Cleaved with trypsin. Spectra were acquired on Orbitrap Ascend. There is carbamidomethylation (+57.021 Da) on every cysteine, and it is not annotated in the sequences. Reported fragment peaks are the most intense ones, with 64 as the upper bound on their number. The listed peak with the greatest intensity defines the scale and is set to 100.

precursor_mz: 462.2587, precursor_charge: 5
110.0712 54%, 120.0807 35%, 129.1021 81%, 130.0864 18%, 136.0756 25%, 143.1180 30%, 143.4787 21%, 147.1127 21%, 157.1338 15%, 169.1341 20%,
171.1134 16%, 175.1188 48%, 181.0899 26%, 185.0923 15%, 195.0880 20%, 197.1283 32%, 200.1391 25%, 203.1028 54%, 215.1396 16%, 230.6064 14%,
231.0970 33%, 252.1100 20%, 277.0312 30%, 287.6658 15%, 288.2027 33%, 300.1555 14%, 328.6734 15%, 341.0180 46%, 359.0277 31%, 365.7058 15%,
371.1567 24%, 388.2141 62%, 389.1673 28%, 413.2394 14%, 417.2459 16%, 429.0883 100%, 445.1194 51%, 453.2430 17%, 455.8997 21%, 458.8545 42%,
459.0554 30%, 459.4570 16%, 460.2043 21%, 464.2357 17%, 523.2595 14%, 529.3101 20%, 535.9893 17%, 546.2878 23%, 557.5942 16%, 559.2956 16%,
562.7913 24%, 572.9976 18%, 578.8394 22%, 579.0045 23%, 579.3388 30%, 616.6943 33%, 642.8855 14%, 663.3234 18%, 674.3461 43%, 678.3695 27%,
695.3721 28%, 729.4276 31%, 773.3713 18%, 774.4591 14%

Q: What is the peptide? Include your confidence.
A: HNHALEAHLKLQLKQEEIR
Chance of being right: 0.99

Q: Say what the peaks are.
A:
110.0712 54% [imm. H], 120.0807 35% [?], 129.1021 81% [?], 130.0864 18% [?], 136.0756 25% [?], 143.1180 30% [?], 143.4787 21% [?], 147.1127 21% [?], 157.1338 15% [?], 169.1341 20% [?],
171.1134 16% [?], 175.1188 48% [y(1)], 181.0899 26% [?], 185.0923 15% [?], 195.0880 20% [b(3)++], 197.1283 32% [?], 200.1391 25% [?], 203.1028 54% [?], 215.1396 16% [?], 230.6064 14% [b(4)++],
231.0970 33% [?], 252.1100 20% [b(2)], 277.0312 30% [?], 287.6658 15% [?], 288.2027 33% [y(2)], 300.1555 14% [?], 328.6734 15% [y(5)-H2O++], 341.0180 46% [?], 359.0277 31% [?], 365.7058 15% [?],
371.1567 24% [b(3)-H2O], 388.2141 62% [?], 389.1673 28% [b(3)], 413.2394 14% [?], 417.2459 16% [y(3)], 429.0883 100% [?], 445.1194 51% [?], 453.2430 17% [?], 455.8997 21% [?], 458.8545 42% [parent-NH3^5],
459.0554 30% [parent-NH3^5 isotope], 459.4570 16% [?], 460.2043 21% [b(4)], 464.2357 17% [?], 523.2595 14% [?], 529.3101 20% [?], 535.9893 17% [y(13)+++], 546.2878 23% [y(4)], 557.5942 16% [?], 559.2956 16% [?],
562.7913 24% [?], 572.9976 18% [?], 578.8394 22% [y(9)++], 579.0045 23% [y(14)+++], 579.3388 30% [y(14)+++ isotope], 616.6943 33% [y(15)+++], 642.8855 14% [y(10)++], 663.3234 18% [?], 674.3461 43% [y(5)], 678.3695 27% [?],
695.3721 28% [?], 729.4276 31% [?], 773.3713 18% [b(7)], 774.4591 14% [?]

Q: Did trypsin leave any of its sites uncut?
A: Yes: after K10 and K14 (2 in all).

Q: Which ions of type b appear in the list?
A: b2, b3, b4 and b7.

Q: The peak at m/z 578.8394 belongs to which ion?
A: The m/z 578.8394 peak is y(9)++, meaning the last 9 residues (LQLKQEEIR), charge 2+.